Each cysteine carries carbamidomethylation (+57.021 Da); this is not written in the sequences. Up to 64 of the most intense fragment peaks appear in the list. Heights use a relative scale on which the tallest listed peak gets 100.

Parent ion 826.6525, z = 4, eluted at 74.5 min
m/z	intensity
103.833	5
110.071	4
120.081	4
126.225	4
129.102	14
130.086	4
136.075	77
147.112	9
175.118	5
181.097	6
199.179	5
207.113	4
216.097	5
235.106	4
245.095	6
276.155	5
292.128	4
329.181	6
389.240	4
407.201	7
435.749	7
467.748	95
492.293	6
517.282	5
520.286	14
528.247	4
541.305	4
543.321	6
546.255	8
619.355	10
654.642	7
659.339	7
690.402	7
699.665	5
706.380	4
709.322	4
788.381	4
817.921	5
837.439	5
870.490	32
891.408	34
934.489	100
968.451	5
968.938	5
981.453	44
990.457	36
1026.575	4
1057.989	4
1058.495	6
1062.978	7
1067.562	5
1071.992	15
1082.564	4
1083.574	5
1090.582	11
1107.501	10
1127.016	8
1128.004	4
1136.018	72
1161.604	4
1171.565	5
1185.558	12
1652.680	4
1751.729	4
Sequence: APTHIVSTICDDRGEEPTYAGVPM(ox)STIIEK
Conf.: 99%
Modified residues: oxidation on M24
Elemental formula: C141H227N37O50S2
Precursor mass error: +0.3 ppm
Share of listed intensity explained: 84%
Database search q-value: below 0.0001
Precursor neutral mass: 3302.581 Da
Ions assigned: y1 at 147.112, y2 at 276.155, y3 at 389.240, y6 at 690.402, y7 at 837.439, y8 at 934.489, y8^2+ at 467.748, y9^2+ at 517.282, y10 at 1090.582, b4 at 407.201, b5 at 520.286, b6 at 619.355, b7 at 706.380, b16^2+ at 891.408, b18^2+ at 990.457, b19^2+ at 1071.992, b20^2+ at 1107.501, b21^2+ at 1136.018, b22^2+ at 1185.558, y1-H2O at 129.102, y1-NH3 at 130.086, y8-CH4SO at 870.490, y8-CH4SO^2+ at 435.749, y10-CH4SO at 1026.575, b18-H2O^2+ at 981.453, b19-H2O^2+ at 1062.978, b21-H2O^2+ at 1127.016, a5 at 492.293, internal YA-CO at 207.113, internal YA at 235.106, internal PM(ox) at 245.095, internal YAG at 292.128, internal PM(ox)STI at 546.255, internal PM(ox)STII at 659.339, immonium H at 110.071, immonium Y at 136.075

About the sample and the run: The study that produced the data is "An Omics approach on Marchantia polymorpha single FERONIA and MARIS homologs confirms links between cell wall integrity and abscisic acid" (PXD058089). Derived from Marchantia polymorpha. The digestion used trypsin. Acquisition: HCD on Q Exactive Plus.